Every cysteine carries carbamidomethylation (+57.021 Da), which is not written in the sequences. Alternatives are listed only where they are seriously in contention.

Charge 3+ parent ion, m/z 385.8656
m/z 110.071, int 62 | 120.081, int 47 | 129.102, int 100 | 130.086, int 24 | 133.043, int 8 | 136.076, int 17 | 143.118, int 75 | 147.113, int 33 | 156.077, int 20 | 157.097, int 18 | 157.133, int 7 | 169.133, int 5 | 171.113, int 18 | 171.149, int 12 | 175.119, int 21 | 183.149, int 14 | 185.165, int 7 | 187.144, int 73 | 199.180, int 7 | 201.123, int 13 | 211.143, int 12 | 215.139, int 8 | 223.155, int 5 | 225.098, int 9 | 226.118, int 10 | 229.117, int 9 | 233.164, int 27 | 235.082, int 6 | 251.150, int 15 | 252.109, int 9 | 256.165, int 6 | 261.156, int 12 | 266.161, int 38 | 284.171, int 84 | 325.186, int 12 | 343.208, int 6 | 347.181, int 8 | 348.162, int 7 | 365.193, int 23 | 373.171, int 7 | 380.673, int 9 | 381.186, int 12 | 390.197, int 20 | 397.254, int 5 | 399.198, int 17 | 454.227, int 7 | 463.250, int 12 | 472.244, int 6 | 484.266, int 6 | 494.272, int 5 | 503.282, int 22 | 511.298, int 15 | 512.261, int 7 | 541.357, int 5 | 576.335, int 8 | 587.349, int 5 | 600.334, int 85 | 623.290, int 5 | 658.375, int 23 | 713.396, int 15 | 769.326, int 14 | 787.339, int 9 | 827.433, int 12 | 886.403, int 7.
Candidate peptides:
1. LGVVECVN[Deamidated]HK - 0.99
Modified residues: deamidation on N8
Chemical formula: C49H82N14O16S
Cleavages seen: 6 of 9
Peaks accounted for: 110.071 is H immonium, 129.102 is y1-H2O, 130.086 is y1-NH3, 133.043 is C(cam) immonium, 143.118 is a2, 147.113 is y1, 171.113 is b2, 256.165 is GVV internal, 266.161 is y2-H2O, 284.171 is y2, 381.186 is y3-H2O, 399.198 is y3, 769.326 is y6-H2O, 787.339 is y6, 886.403 is y7

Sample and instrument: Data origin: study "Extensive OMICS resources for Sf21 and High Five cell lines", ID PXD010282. Organisms in this study: Spodoptera frugiperda and Trichoplusia ni. Sample conditions: strain: Sf21; material: cells; extract: tryptic peptides, high pH reversed-phase prefractionated; method: MaxQuant Andromeda peak list, HCD FTMS. The digesting enzyme was trypsin. Fragment m/z values are singly charged equivalents where a charge could be assigned, and as recorded otherwise.